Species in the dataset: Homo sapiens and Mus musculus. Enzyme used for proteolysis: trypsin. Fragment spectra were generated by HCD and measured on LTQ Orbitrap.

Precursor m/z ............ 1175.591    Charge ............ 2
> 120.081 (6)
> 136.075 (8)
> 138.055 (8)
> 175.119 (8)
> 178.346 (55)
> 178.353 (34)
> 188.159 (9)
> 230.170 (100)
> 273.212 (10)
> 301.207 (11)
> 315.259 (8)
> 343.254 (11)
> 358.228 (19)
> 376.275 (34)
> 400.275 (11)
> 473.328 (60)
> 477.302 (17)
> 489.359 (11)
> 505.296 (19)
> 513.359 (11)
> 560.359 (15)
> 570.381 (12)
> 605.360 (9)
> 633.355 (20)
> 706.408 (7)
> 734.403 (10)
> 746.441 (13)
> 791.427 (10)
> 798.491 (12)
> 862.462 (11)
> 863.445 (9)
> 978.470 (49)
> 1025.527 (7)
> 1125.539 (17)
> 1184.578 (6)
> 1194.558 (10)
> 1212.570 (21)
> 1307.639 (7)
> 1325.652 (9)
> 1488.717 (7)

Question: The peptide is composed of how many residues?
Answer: 17 residues in total.

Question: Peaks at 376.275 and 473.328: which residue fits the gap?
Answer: A residue mass of 97.053, that of proline (P), matches the observed gap of 97.053.

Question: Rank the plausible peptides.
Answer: [TMT6plex]-AGFQTEDFSLYAC[Carbamidomethyl]ASPK[TMT6plex] (firm)

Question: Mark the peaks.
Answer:
120.081 → imm. F
136.075 → imm. Y
230.170 → tag ion
273.212 → a(1)
301.207 → b(1)
358.228 → b(2)
376.275 → y(1)
473.328 → y(2)
477.302 → a(3)
505.296 → b(3)
560.359 → y(3)
605.360 → a(4)
633.355 → b(4)
706.408 → a(5)
734.403 → b(5)
791.427 → y(5)
862.462 → y(6)
863.445 → b(6)
978.470 → b(7)
1025.527 → y(7)
1125.539 → b(8)
1184.578 → a(9)
1194.558 → b(9)-H2O
1212.570 → b(9)
1307.639 → b(10)-H2O
1325.652 → b(10)
1488.717 → b(11)

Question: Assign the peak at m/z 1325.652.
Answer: The signal at m/z 1325.652 corresponds to b(10), namely the first 10 residues (AGFQTEDFSL), charge 1+.